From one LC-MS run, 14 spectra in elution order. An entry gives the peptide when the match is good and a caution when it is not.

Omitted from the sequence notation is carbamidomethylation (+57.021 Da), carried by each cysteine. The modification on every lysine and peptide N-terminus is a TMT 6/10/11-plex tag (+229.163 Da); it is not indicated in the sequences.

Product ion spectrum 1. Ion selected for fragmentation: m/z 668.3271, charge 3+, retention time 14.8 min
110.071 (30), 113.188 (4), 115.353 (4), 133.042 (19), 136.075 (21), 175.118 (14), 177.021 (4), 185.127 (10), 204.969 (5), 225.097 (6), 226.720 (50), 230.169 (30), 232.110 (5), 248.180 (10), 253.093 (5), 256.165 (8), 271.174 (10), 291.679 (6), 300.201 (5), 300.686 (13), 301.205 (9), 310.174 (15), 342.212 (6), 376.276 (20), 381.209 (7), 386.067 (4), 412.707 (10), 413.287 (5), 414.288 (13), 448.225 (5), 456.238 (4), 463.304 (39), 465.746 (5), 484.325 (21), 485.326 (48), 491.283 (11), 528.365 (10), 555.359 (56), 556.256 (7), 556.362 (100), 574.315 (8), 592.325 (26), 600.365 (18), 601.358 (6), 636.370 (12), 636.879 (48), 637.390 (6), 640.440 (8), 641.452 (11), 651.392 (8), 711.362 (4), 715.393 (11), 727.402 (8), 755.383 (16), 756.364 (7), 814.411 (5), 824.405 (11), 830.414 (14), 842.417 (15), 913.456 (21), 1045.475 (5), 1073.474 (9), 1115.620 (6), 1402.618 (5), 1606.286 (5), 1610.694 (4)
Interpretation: GGFTYSACVDDHSK via the M+1 peak
Assignment confidence: 99%
Alternative assignments: -
Peaks accounted for:
ion	m/z
y1	376.276
y2	463.304
y3	600.365
y3^2+	300.686
y4	715.393
y5	830.414
y11^2+	756.364
b3	491.283
b4	592.325
b5	755.383
b6	842.417
b7	913.456
b8	1073.474
b11	1402.618
y3-H2O^2+	291.679
y6-H2O^2+	456.238
b4-H2O	574.315
b6-H2O	824.405
a5	727.402
imm(H)	110.071
imm(C(cam))	133.042
imm(Y)	136.075
intact tag	230.169

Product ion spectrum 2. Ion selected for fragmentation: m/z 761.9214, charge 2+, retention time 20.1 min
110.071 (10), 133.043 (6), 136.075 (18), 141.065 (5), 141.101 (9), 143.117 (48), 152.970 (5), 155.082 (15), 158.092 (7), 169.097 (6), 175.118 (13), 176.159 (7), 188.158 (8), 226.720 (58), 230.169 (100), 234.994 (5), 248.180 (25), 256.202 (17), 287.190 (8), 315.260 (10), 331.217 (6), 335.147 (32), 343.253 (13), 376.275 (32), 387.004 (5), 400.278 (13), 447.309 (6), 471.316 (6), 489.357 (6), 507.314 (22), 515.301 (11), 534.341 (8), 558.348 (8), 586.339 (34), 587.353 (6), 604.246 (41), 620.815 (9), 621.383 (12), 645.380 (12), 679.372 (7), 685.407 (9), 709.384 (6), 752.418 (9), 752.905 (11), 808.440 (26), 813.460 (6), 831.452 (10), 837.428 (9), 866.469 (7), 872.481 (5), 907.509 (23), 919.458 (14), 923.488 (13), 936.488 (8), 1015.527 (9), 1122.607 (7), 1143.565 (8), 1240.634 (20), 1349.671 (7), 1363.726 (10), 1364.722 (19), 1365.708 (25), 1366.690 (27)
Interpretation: GLADVQSDMK via the M+1 peak
Assignment confidence: 99%
Alternative assignments: -
Peaks accounted for:
ion	m/z
y1	376.275
y2	507.314
y4	709.384
y5	837.428
y6	936.488
b1	287.190
b2	400.278
b3	471.316
b4	586.339
b5	685.407
b6	813.460
b8	1015.527
y6-NH3	919.458
a4	558.348
p-H2O^2+	752.418
p-NH3^2+	752.905
intact tag	230.169

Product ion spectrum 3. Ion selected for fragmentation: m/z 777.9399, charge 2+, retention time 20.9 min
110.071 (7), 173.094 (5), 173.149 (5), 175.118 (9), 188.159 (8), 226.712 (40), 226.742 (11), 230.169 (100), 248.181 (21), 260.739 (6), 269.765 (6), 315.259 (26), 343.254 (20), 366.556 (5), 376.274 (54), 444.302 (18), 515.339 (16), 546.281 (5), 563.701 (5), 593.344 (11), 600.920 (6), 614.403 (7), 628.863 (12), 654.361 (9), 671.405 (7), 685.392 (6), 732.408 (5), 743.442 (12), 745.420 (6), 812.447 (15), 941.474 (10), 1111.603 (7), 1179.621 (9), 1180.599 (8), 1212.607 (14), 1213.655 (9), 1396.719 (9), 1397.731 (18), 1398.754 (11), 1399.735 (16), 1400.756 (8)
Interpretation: ITAVEGTYDK
Assignment confidence: 99%
Alternative assignments: -
Peaks accounted for:
ion	m/z
y1	376.274
y3	654.361
y5	812.447
y6	941.474
y8	1111.603
y9	1212.607
b1	343.254
b2	444.302
b3	515.339
b4	614.403
b5	743.442
b9	1179.621
a1	315.259
intact tag	230.169

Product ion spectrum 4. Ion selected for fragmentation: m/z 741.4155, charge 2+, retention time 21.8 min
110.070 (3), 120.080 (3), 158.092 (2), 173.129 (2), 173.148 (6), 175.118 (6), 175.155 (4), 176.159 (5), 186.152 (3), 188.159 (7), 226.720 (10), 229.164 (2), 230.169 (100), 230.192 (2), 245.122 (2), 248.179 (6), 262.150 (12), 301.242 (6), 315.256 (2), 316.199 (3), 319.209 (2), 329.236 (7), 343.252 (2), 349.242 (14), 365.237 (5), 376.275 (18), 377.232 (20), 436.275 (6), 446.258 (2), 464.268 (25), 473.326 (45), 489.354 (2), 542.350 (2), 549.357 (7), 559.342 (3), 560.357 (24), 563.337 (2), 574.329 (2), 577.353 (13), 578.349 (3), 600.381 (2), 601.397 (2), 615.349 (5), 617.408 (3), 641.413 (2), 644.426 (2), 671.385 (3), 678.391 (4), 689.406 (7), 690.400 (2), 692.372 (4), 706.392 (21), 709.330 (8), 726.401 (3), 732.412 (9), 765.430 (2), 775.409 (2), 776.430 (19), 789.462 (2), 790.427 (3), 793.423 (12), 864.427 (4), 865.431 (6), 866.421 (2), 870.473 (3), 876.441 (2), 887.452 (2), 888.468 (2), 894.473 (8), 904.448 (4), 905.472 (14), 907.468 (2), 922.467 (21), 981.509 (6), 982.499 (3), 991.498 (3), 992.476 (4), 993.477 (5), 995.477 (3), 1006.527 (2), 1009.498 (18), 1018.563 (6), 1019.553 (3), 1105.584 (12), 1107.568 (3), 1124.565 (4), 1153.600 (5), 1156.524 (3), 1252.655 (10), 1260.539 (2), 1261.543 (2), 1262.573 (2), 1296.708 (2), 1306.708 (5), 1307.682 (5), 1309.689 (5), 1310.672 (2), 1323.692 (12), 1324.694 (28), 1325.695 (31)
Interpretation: FSIESESPK
Assignment confidence: 99%
Alternative assignments: -
Peaks accounted for:
ion	m/z
y1	376.275
y2	473.326
y3	560.357
y4	689.406
y5	776.430
y6	905.472
y7	1018.563
y8	1105.584
b1	377.232
b2	464.268
b3	577.353
b4	706.392
b5	793.423
b6	922.467
b7	1009.498
y3-H2O	542.350
y4-H2O	671.385
b2-H2O	446.258
b3-H2O	559.342
b5-H2O	775.409
b6-H2O	904.448
a1	349.242
a2	436.275
a3	549.357
a4	678.391
a5	765.430
a6	894.473
a7	981.509
p-H2O^2+	732.412
imm(F)	120.080
intact tag	230.169
b3 13C	578.349
y4 13C	690.400
a7 13C	982.499
y7 13C	1019.553

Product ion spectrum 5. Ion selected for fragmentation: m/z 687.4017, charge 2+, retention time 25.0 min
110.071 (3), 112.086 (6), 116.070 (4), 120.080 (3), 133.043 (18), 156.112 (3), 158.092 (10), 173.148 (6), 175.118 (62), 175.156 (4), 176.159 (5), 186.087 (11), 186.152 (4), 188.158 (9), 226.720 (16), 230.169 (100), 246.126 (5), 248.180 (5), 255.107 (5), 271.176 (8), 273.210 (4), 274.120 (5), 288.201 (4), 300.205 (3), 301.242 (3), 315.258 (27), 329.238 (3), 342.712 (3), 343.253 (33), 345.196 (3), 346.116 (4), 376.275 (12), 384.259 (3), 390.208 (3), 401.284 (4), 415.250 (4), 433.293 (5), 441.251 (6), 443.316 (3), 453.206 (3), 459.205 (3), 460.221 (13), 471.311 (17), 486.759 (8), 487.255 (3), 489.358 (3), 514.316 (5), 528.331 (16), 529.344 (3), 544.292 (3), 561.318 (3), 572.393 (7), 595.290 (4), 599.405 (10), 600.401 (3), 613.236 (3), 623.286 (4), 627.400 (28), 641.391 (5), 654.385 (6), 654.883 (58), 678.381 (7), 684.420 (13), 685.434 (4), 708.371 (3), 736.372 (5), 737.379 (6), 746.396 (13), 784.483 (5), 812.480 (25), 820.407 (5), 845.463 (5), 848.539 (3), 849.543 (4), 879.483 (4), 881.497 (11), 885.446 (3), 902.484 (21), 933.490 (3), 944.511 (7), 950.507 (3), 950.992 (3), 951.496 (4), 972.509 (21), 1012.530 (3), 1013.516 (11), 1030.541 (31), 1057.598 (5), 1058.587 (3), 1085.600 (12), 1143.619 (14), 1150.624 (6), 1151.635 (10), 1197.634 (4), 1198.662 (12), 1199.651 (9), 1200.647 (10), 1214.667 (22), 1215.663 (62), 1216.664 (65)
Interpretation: LQGVGQCLIR via the M+1 peak
Assignment confidence: 99%
Alternative assignments: -
Peaks accounted for:
ion	m/z
y1	175.118
y2	288.201
y3	401.284
y4	561.318
y6	746.396
y7	845.463
y8	902.484
y9	1030.541
b1	343.253
b2	471.311
b3	528.331
b4	627.400
b5	684.420
b6	812.480
b7	972.509
b8	1085.600
y1-NH3	158.092
y2-NH3	271.176
y3-NH3	384.259
y4-NH3	544.292
y9-NH3	1013.516
a1	315.258
a2	443.316
a4	599.405
a6	784.483
a7	944.511
a8	1057.598
p-NH3^2+	678.381
internal GQC	346.116
internal GQCL	459.205
imm(R-NH3)	112.086
imm(C(cam))	133.043
intact tag	230.169
b3 13C	529.344
a4 13C	600.401
b5 13C	685.434
a8 13C	1058.587

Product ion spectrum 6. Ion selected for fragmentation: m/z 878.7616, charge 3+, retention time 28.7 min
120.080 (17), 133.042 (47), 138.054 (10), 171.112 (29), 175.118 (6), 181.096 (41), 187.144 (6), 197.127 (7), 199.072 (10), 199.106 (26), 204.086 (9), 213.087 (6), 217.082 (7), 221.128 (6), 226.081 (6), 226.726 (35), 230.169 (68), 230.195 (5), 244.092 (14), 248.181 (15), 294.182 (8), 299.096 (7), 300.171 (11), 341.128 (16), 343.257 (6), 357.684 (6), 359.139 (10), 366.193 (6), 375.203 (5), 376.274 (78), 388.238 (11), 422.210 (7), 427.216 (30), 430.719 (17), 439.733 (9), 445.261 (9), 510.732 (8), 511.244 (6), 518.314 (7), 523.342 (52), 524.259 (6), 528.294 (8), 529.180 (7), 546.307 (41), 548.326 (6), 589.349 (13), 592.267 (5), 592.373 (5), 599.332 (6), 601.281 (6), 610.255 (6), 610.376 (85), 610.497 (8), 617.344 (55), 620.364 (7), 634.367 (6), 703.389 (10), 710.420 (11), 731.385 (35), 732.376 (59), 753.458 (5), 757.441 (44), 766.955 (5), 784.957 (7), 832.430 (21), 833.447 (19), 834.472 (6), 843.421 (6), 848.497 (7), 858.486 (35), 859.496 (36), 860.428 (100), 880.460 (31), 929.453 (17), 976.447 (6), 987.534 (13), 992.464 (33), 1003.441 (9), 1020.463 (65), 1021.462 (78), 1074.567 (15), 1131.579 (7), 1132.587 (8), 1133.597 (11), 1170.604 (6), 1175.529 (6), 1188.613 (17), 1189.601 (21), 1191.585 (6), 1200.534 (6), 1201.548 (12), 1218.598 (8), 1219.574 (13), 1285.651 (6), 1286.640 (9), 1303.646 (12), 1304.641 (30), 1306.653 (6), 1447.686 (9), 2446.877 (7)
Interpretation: GTGTAN[+0.9840]QCPTIDGGSETFSFK
Assignment confidence: 50%
Alternative assignments: GTGTANQ[+0.9840]CPTIDGGSETFSFK (confidence 45%)
Same sequence; the site is what is uncertain.
Peaks accounted for, assuming the first:
ion	m/z
y1	376.274
y2	523.342
y3	610.376
y4	757.441
y5	858.486
y6	987.534
y7	1074.567
y8	1131.579
y9	1188.613
y10	1303.646
b2	388.238
b3	445.261
b4	546.307
b5	617.344
b6	732.376
b7	860.428
b8	1020.463
y3-H2O	592.373
y9-H2O	1170.604
b4-H2O	528.294
b5-H2O	599.332
b8-NH3	1003.441
b10-H2O	1200.534
b10-NH3	1201.548
a4	518.314
a5	589.349
a7	832.430
a8	992.464
internal PT-CO	171.112
internal PT-H2O	181.096
internal SE-H2O	199.072
internal PT	199.106
internal SE	217.082
internal N[+0.9840]Q	244.092
internal CPT-H2O	341.128
internal CPT	359.139
internal PTID	427.216
imm(F)	120.080
imm(C(cam))	133.042
intact tag	230.169
a7 13C	833.447
y5 13C	859.496
b8 13C	1021.462
y8 13C	1132.587
y8 13C2	1133.597
y9 13C	1189.601

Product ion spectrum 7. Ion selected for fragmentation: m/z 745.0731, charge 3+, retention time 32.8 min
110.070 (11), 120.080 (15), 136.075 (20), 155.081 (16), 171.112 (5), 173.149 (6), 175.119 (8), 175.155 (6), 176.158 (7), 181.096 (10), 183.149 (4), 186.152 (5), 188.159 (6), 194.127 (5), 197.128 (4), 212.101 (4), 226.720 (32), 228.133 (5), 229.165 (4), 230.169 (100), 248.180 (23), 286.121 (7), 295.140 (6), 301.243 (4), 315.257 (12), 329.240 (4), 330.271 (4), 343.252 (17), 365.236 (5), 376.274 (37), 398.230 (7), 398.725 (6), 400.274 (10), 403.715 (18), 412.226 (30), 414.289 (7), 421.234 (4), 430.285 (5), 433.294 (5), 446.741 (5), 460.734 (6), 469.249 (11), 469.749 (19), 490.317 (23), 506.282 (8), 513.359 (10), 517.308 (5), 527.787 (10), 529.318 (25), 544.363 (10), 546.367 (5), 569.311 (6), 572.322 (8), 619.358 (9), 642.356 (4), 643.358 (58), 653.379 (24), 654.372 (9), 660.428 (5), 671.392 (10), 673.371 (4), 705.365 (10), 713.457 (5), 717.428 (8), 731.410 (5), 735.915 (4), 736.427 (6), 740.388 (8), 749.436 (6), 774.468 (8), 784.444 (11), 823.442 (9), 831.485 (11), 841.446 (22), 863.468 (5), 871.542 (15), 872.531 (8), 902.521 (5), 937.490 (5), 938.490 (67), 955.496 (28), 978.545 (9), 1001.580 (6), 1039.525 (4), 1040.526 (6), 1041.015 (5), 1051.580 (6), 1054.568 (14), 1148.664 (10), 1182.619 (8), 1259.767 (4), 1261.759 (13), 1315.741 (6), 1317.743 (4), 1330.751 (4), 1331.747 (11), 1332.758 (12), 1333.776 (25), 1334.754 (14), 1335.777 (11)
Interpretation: IADNPTNVQLPGMYNK
Assignment confidence: 99%
Alternative assignments: -
Peaks accounted for:
ion	m/z
y1	376.274
y2	490.317
y3	653.379
y6	938.490
y6^2+	469.749
y7	1051.580
b1	343.252
b2	414.289
b3	529.318
b4	643.358
b6	841.446
b7	955.496
b8	1054.568
b9	1182.619
b6-H2O	823.442
b7-H2O	937.490
a1	315.257
internal PGM	286.121
imm(Y)	136.075
intact tag	230.169
y3 13C	654.372

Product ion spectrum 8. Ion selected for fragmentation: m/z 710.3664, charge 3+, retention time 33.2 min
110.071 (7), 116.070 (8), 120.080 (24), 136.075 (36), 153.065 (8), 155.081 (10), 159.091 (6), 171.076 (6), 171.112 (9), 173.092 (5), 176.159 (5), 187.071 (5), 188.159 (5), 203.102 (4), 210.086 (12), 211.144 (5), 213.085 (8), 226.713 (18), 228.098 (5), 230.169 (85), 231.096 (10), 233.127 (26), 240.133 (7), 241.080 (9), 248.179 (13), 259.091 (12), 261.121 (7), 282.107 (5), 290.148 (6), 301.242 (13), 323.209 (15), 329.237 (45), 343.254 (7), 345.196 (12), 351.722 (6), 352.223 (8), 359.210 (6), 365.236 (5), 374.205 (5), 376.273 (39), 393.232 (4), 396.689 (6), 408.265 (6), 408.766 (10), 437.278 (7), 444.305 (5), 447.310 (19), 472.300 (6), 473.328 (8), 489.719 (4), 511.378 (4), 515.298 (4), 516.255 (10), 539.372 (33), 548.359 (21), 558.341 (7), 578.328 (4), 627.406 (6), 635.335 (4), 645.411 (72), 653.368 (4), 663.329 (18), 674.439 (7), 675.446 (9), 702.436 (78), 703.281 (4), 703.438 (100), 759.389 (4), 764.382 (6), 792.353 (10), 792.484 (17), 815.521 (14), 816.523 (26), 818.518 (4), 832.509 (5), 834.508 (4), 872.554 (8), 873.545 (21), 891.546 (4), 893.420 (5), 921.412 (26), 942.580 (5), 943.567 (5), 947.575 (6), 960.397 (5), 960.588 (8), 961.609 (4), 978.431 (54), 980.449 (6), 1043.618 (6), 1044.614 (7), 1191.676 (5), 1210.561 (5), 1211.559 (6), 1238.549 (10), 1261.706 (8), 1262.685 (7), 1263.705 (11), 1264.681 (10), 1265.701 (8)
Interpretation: N[+0.9840]GNFEEGPYVFPTAK
Assignment confidence: 98%
Alternative assignments: -
Peaks accounted for:
ion	m/z
y1	376.273
y2	447.310
y3	548.359
y4	645.411
y4^2+	323.209
y5	792.484
y6	891.546
b1	345.196
b3	516.255
b4	663.329
b6	921.412
b7	978.431
b9	1238.549
y4-H2O	627.406
a4	635.335
a6	893.420
a9	1210.561
imm(F)	120.080
imm(Y)	136.075
intact tag	230.169
a9 13C	1211.559

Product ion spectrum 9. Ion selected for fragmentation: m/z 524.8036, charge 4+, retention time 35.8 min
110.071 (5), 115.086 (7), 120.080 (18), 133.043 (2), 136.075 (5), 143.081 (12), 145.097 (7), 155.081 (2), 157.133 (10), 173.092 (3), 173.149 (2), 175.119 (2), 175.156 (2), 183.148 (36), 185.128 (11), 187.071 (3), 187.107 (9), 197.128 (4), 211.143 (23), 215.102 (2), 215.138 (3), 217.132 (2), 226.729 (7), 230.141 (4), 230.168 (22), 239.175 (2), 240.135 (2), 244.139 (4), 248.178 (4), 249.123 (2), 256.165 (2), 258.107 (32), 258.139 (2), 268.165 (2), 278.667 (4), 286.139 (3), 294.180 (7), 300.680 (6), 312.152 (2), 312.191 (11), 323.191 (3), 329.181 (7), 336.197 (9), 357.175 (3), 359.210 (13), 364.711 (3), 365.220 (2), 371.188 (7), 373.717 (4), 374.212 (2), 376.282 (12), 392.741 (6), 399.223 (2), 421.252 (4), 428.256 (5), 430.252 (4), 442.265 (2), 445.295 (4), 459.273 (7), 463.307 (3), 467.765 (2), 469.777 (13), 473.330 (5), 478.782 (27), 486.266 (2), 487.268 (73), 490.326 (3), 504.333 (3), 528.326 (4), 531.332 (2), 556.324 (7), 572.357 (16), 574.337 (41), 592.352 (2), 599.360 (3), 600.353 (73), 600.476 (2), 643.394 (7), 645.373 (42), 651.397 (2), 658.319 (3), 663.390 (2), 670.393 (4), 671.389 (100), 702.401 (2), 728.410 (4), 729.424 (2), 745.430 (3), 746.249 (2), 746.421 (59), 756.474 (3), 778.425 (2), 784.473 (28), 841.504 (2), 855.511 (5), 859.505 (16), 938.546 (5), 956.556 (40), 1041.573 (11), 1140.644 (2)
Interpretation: no confident match

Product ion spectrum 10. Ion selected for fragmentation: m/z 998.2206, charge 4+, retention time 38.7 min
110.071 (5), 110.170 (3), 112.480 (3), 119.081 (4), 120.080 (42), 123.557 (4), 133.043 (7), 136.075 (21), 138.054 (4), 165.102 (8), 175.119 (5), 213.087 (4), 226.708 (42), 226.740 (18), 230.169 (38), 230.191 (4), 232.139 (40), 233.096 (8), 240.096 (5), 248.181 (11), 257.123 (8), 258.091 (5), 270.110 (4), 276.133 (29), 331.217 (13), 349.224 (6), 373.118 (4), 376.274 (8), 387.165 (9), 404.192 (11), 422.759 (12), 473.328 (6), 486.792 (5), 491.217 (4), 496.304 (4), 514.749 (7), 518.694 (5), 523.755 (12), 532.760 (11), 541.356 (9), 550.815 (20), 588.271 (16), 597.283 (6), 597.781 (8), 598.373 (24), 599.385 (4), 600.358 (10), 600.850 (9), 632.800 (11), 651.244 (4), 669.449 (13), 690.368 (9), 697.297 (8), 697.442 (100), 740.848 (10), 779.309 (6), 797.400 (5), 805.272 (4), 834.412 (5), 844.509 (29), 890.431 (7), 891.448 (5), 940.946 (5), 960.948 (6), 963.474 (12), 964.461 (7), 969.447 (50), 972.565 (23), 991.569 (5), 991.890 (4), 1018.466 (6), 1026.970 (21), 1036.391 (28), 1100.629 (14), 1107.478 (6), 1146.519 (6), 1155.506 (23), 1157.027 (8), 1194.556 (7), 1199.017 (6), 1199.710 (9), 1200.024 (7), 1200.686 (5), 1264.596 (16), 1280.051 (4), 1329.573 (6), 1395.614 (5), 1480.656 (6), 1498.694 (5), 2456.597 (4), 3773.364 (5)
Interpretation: TPLGVFQQVMTCSPCN[+0.9840]GTGEISKPCGACSGDGR via the M+2 peak
Assignment confidence: 90%
Alternative assignments: -
Peaks accounted for:
ion	m/z
y1	175.119
y2	232.139
y4	404.192
y5	491.217
y6	651.244
y8	779.309
y10	1036.391
y10^2+	518.694
y12	1480.656
y12^2+	740.848
y13^2+	797.400
y15^2+	890.431
y16^2+	940.946
y17^2+	969.447
y18^2+	1026.970
y20^2+	1155.506
y21^2+	1199.017
y23^2+	1329.573
b1	331.217
b3	541.356
b4	598.373
b5	697.442
b6	844.509
b7	972.565
b8	1100.629
b9	1199.710
y4-NH3	387.165
y17-NH3^2+	960.948
y18-NH3^2+	1018.466
y20-H2O^2+	1146.519
a5	669.449
internal MT	233.096
internal QQ	257.123
internal PC	258.091
internal FQ	276.133
internal PCN[+0.9840]	373.118
imm(F)	120.080
imm(C(cam))	133.043
intact tag	230.169
b4 13C	599.385

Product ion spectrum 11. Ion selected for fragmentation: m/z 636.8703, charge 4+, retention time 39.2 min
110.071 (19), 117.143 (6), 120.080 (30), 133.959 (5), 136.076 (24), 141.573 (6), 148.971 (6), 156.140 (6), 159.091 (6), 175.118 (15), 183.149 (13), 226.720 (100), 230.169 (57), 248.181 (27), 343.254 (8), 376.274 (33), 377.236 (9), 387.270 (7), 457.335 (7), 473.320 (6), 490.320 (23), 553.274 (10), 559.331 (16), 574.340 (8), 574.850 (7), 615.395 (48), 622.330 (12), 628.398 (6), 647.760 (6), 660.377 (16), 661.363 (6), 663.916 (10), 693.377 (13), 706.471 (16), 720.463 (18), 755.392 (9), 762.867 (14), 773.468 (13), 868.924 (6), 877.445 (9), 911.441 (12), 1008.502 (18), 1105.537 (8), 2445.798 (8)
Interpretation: TIDTLVKPLPPSMAFNVSR
Assignment confidence: 98%
Alternative assignments: -
Peaks accounted for:
ion	m/z
y1	175.118
y5	622.330
y6	693.377
y8	911.441
y9	1008.502
y10	1105.537
y10^2+	553.274
b3	559.331
b4	660.377
b5	773.468
b7^2+	615.395
b8^2+	663.916
b9^2+	720.463
imm(F)	120.080
intact tag	230.169

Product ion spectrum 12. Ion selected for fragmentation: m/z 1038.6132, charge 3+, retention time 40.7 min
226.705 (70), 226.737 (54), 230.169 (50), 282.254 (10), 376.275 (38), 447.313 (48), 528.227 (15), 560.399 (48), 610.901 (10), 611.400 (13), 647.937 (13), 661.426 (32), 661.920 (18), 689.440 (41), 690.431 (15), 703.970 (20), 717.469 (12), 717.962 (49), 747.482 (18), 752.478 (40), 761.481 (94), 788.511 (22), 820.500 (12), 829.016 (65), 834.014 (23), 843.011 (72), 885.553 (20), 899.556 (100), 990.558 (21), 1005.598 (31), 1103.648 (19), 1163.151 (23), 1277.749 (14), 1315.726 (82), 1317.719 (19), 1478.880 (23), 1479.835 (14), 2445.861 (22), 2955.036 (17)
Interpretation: KKFETLSYLPDLSDVELAK via the M+1 peak
Assignment confidence: 99%
Alternative assignments: -
Peaks accounted for:
ion	m/z
y1	376.275
y2	447.313
y3	560.399
y4	689.440
y5	788.511
y7	990.558
y8	1103.648
y10	1315.726
b4^2+	610.901
b5^2+	661.426
b6^2+	717.962
b7^2+	761.481
b8^2+	843.011
b9^2+	899.556
b11^2+	1005.598
b14^2+	1163.151
b7-H2O^2+	752.478
b8-H2O^2+	834.014
internal PDLSD	528.227
intact tag	230.169
b4^2+ 13C	611.400
b5^2+ 13C	661.920

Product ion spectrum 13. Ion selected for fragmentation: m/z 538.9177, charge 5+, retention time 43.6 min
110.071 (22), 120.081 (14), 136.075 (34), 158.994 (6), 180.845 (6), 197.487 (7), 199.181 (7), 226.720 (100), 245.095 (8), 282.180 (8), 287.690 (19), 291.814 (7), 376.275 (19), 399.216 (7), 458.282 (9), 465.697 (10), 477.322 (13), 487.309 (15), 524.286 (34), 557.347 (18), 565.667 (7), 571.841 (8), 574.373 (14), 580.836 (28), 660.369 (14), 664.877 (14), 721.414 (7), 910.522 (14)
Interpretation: TLTDLHHIPAIQYLLGTPTK
Assignment confidence: 90%
Alternative assignments: -
Peaks accounted for:
ion	m/z
y1	376.275
y2	477.322
y3	574.373
y3^2+	287.690
b4	660.369
b6	910.522
b7^2+	524.286
b8^2+	580.836
b10^2+	664.877
b11^2+	721.414
y3-NH3	557.347
b8-H2O^2+	571.841
internal IPA	282.180
imm(H)	110.071
imm(Y)	136.075

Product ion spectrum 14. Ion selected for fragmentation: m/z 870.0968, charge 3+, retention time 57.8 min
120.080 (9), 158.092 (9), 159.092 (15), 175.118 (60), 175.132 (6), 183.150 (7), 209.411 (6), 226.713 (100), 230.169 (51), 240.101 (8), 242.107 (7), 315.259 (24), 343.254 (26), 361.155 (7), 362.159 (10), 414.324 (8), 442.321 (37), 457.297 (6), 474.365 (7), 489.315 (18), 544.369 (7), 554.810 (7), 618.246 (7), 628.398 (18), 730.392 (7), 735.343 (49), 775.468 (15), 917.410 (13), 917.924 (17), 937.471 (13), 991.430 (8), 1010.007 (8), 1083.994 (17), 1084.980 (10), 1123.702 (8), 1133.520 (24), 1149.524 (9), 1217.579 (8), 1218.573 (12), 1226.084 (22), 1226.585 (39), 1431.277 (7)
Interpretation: LVWFPGANPPEWLDGSMIGDR and a sodium ion in place of a proton (+21.982 Da), position not fixed by the fragments
Assignment confidence: 40%
Alternative assignments: -
Peaks accounted for:
ion	m/z
y1	175.118
y7	735.343
y10	1149.524
y17^2+	917.410
y19^2+	1083.994
y20^2+	1133.520
b1	343.254
b2	442.321
b3	628.398
b4	775.468
y1-NH3	158.092
a1	315.259
a2	414.324
imm(F)	120.080
imm(W)	159.092
intact tag	230.169
y17^2+ 13C	917.924

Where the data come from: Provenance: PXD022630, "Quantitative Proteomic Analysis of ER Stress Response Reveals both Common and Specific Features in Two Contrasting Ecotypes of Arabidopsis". Sample origin: Arabidopsis thaliana. Recorded for this sample: material: whole seedlings. The proteins had been digested by trypsin. For these measurements the instrument was Q Exactive and fragmentation was done by HCD.